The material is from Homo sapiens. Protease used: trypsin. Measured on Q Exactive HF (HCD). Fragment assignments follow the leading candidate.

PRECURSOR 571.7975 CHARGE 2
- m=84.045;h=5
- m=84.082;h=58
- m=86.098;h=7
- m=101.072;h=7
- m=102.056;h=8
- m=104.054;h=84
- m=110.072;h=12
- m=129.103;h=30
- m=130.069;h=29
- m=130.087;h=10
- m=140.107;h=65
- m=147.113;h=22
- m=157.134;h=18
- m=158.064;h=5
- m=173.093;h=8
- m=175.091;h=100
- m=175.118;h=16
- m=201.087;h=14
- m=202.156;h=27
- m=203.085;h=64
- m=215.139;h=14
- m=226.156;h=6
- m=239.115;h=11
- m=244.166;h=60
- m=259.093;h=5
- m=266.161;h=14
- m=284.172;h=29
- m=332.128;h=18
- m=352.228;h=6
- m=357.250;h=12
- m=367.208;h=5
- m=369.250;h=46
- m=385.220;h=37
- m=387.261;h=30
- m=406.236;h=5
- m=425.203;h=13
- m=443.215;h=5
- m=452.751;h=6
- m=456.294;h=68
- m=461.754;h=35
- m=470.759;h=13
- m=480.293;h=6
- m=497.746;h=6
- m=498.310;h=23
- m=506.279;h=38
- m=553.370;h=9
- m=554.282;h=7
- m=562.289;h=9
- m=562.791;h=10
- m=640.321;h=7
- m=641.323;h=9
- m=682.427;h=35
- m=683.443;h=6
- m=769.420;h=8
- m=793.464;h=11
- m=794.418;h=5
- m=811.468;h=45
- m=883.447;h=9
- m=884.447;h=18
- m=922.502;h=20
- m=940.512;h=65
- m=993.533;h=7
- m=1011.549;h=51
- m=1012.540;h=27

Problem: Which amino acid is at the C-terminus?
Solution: Lysine, K.

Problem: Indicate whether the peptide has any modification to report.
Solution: Yes, the peptide has propionylation on K5.

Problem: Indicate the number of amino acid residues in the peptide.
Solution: The peptide is 9 residues long.

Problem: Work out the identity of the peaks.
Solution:
  147.113 y1 +K
  284.172 y2 +H
  385.220 y3 +T
  498.310 y4 +L
  682.427 y5 +K[+56.0262]
  811.468 y6 +E
  406.236 y6^2
  940.512 y7 +E
  470.759 y7^2
  1011.549 y8 +A
  506.279 y8^2
  203.085 b2 +MA
  332.128 b3 +E
  129.103 y1-H2O
  130.087 y1-NH3
  266.161 y2-H2O
  367.208 y3-H2O
  480.293 y4-H2O
  793.464 y6-H2O
  922.502 y7-H2O
  461.754 y7-H2O^2
  993.533 y8-H2O
  175.091 a2
  562.791 precursor-H2O^2
  173.093 internal AE-CO
  201.087 internal AE
  215.139 internal LT
  239.115 internal TH
  259.093 internal EE
  425.203 internal EEK[+56.0262]-H2O
  443.215 internal EEK[+56.0262]
  84.045 immonium E-H2O
  84.082 immonium K-NH3
  86.098 immonium L/I
  102.056 immonium E
  104.054 immonium M
  110.072 immonium H

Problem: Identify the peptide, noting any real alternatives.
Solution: MAEEK[+56.0262]LTHK
Match confidence: 90%

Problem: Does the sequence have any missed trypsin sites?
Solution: Missed cleavages: none.

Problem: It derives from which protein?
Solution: Stathmin (STMN1, P16949), residues 96 to 104.

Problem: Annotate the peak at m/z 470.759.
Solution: The identity of the m/z 470.759 peak is y7^2: the last 7 residues (EEKLTHK), charge 2+.